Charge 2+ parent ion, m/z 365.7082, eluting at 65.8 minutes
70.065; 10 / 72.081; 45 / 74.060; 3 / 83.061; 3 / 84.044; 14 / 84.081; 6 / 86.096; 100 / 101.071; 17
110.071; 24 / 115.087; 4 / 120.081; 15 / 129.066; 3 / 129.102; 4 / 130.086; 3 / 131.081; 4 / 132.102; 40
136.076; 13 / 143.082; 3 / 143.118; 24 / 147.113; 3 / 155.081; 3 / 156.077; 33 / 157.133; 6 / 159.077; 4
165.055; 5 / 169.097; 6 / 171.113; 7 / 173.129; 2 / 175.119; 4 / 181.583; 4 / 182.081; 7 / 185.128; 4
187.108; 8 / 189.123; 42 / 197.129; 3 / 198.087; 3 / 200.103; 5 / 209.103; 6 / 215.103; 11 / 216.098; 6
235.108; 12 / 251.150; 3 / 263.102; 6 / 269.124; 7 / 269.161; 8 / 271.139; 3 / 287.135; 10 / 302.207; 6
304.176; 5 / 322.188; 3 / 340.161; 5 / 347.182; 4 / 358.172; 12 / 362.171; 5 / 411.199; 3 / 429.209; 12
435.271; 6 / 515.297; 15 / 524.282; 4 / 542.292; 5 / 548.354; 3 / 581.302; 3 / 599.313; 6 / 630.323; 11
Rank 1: ASQAALGL
Posterior probability: 99%
Modifications: none; Chemical formula: C31H55N9O11; Calculated monoisotopic mass: 729.4021 Da; Bonds covered: 6 of 7; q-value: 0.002; Peptide ends: one end was not made by the enzyme
Interpreted peaks:
mz,ion
84.044,imm Q-NH3
86.096,imm L/I
101.071,imm Q
131.081,a2
132.102,y1
159.077,b2
171.113,y2-H2O
189.123,y2
269.124,b3-H2O
271.139,internal QAA
287.135,b3
302.207,y3
340.161,b4-H2O
358.172,b4
411.199,b5-H2O
429.209,b5
524.282,b6-H2O
542.292,b6
581.302,b7-H2O
599.313,b7

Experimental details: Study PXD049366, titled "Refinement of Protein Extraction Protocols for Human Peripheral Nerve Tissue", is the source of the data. The sample was obtained from Homo sapiens. The sample: material: sural nerve tissue, fresh frozen; extract: RIPA buffer then 8 M urea, Bullet Blender; dose: 4700 µg tissue. Digested with trypsin. Fragment spectra were generated by HCD and measured on Orbitrap Eclipse.